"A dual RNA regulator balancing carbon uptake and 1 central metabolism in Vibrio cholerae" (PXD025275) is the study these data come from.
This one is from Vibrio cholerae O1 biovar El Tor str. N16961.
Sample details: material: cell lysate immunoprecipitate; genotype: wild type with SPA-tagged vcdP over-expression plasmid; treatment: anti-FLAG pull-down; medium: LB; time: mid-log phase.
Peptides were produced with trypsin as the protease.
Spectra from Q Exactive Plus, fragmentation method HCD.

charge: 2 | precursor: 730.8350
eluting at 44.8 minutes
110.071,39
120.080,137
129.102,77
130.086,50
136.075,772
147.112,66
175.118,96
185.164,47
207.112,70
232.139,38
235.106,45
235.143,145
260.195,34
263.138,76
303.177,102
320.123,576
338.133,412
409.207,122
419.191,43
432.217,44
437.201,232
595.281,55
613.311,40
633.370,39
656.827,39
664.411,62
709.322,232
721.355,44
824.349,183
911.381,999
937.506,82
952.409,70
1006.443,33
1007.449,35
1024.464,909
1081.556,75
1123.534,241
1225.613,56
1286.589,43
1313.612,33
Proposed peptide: SSYVISDNYEAGR (99%)
PTMs: none
Formula: C62H93N17O24
Precursor error: -1.7 ppm
Explained intensity: 82%
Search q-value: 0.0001
Protein match: Transcriptional regulator, LacI family (VC_A0673, Q9KLR8)
Protein's organism: Vibrio cholerae
Order not fixed by the main ion series: none
Assigned peaks:
110.071,39 <?>
120.080,137 <?>
129.102,77 <?>
130.086,50 <?>
136.075,772 <Y immonium>
147.112,66 <?>
175.118,96 <y1+>
185.164,47 <?>
207.112,70 <?>
232.139,38 <y2+>
235.106,45 <?>
235.143,145 <internal-YV-CO>
260.195,34 <?>
263.138,76 <internal-YV>
303.177,102 <y3+>
320.123,576 <b3-H2O+>
338.133,412 <b3+>
409.207,122 <a4+>
419.191,43 <b4-H2O+>
432.217,44 <y4+>
437.201,232 <b4+>
595.281,55 <y5+>
613.311,40 <?>
633.370,39 <?>
656.827,39 <?>
664.411,62 <?>
709.322,232 <y6+>
721.355,44 <?>
824.349,183 <y7+>
911.381,999 <y8+>
937.506,82 <?>
952.409,70 <?>
1006.443,33 <?>
1007.449,35 <?>
1024.464,909 <y9+>
1081.556,75 <?>
1123.534,241 <y10+>
1225.613,56 <?>
1286.589,43 <y11+>
1313.612,33 <?>